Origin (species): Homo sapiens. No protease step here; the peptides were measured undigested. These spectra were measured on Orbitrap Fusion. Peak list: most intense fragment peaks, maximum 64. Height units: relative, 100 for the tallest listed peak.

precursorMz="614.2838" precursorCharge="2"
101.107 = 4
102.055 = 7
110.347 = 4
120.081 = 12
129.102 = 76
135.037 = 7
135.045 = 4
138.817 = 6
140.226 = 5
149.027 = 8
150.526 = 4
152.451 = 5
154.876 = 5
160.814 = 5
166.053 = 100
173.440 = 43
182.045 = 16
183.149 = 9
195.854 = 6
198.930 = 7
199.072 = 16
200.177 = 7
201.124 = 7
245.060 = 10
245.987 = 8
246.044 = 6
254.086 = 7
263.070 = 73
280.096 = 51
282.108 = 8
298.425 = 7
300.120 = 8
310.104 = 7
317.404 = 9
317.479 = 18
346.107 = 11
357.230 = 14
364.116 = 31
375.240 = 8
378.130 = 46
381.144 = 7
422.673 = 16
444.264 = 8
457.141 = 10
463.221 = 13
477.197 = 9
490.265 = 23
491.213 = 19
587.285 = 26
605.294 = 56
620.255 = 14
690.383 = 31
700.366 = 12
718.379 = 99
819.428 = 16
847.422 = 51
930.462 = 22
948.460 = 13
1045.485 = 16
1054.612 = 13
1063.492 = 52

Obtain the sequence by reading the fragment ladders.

Precursor record: m/z 614.2838 | charge 2+ | neutral mass 1226.553 Da.

y series, read from the C-terminus, beginning at water plus a proton (19.018):
y1 166.053: +147.035 = M(+15.99)
y2 280.096: +114.043 = N
y3 381.144: +101.048 = T
From the last y ion to the whole peptide (MH+): 846.42 = a stretch that the mass alone does not identify

b ladder (N-terminus first), start = proton (1.007):
b? 375.240: +374.233 = a stretch that the mass alone does not identify
b? 490.265: +115.025 = D
b? 605.294: +115.029 = D
b? 718.379: +113.085 = L/I
b? 847.422: +129.043 = E
b? 948.460: +101.038 = T
Last b ion to MH+ minus water: 261.09 = tentatively M(+15.99) + N, order unknown

The steps fix (374.233 Da)DDLETNM(+15.99), where a mass stands for residues that they leave open. Any L could be I.

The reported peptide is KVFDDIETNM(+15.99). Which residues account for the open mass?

Gap 374.233 -> KVF (374.232)
Whole peptide: calculated 1226.549 Da, measured 1226.553.

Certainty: very strong
Ions assigned: 166.053 y1, 280.096 y2, 381.144 y3, 375.240 b3, 490.265 b4, 605.294 b5, 718.379 b6, 847.422 b7, 948.460 b8, 263.070 y2-NH3, 364.116 y3-NH3, 357.230 b3-H2O, 587.285 b5-H2O, 700.366 b6-H2O, 930.462 b8-H2O, 1045.485 b9-NH3, 101.107 a1, 200.177 a2, 690.383 a6, 819.428 a7, 378.130 int. FDD, 477.197 int. VFDD, 491.213 int. FDDI, 102.055 imm(E), 120.081 imm(F)